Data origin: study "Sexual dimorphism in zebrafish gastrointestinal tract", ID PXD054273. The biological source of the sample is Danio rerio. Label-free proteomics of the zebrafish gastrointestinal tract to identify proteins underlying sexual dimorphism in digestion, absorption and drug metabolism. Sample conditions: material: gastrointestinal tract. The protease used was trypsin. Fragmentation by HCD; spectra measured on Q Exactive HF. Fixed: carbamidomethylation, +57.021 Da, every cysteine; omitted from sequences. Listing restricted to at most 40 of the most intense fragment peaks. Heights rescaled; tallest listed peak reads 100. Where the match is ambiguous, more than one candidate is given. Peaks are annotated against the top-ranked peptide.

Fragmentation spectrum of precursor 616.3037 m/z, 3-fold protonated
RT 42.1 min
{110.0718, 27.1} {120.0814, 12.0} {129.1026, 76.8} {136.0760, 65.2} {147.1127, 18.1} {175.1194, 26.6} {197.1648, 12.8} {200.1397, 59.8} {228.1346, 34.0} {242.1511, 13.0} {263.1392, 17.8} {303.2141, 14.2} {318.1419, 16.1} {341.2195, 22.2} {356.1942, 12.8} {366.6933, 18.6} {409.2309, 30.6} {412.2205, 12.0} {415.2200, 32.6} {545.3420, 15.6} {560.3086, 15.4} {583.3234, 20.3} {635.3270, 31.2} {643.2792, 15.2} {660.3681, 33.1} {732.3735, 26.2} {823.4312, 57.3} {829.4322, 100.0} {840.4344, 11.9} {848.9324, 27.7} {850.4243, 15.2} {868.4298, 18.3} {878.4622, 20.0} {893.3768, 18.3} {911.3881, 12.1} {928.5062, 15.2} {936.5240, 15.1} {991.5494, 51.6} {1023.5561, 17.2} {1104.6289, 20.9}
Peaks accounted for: immonium H at 110.07; immonium Y at 136.08; y1 at 175.12; y2 at 303.21; y6++ at 412.22; y4 at 545.34; b6-H2O at 643.28; y5 at 660.37; y6 at 823.43; b8-H2O at 893.38; b8 at 911.39; y7 at 936.52; y8 at 1023.56
Candidate: HTYTASYSIYDLEKR, 99%
Formula: C83H123N21O27 | Precursor mass error: -0.2 ppm | Matched intensity: 30% | Precursor neutral mass: 1845.889 Da | Order not fixed by the main ion series: H1-Y7, L12-E13
Further peaks fit a co-eluting peptide: NLLQNPSPYGVNHTVPPPEPHR, charge 4, m/z 616.57; its peaks: b2 at 228.13; b3 at 341.22; y3 at 409.23; b5 at 583.32; y5 at 635.33; y7 at 829.43; y8 at 928.51